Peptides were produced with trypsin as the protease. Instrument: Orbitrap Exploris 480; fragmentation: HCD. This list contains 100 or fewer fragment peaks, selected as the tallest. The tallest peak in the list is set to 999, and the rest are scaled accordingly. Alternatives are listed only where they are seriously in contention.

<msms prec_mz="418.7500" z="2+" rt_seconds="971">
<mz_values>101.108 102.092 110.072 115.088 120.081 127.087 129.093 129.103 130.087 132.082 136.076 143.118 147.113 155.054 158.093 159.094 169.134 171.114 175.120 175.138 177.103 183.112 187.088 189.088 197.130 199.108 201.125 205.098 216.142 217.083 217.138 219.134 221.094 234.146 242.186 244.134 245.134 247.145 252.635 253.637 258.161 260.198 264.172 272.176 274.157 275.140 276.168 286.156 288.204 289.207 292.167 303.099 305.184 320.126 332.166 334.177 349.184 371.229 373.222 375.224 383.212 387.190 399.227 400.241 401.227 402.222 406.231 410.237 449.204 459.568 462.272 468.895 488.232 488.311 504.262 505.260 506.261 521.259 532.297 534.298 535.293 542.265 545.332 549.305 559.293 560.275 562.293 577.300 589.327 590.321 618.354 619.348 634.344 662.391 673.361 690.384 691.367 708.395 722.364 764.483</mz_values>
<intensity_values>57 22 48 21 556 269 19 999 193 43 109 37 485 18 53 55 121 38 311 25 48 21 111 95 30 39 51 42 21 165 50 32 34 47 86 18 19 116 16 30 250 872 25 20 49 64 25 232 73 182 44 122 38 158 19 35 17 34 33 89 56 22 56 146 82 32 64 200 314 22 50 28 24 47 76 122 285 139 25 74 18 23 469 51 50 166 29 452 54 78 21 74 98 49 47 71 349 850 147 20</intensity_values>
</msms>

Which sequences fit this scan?
1. KYGLDLK: confident

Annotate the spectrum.
147.11,y1
260.20,y2
375.22,y3
488.31,y4
545.33,y5
708.40,y6
292.17,b2
349.18,b3
462.27,b4
577.30,b5
690.38,b6
129.10,y1-H2O
130.09,y1-NH3
242.19,y2-H2O
691.37,y6-NH3
274.16,b2-H2O
275.14,b2-NH3
332.17,b3-NH3
559.29,b5-H2O
560.28,b5-NH3
673.36,b6-NH3
101.11,a1
264.17,a2
549.31,a5
662.39,a6
410.24,precursor-NH3^2
143.12,internal GL-CO
171.11,internal GL
221.09,internal YG
334.18,internal YGL
399.23,internal GLDL
449.20,internal YGLD
136.08,imm. Y
Likely interfering peptide: FGIDTASK/2 at m/z 419.72, with b2 205.10, y2 234.15, y3 305.18, y4 406.23, y5 521.26, y6 634.34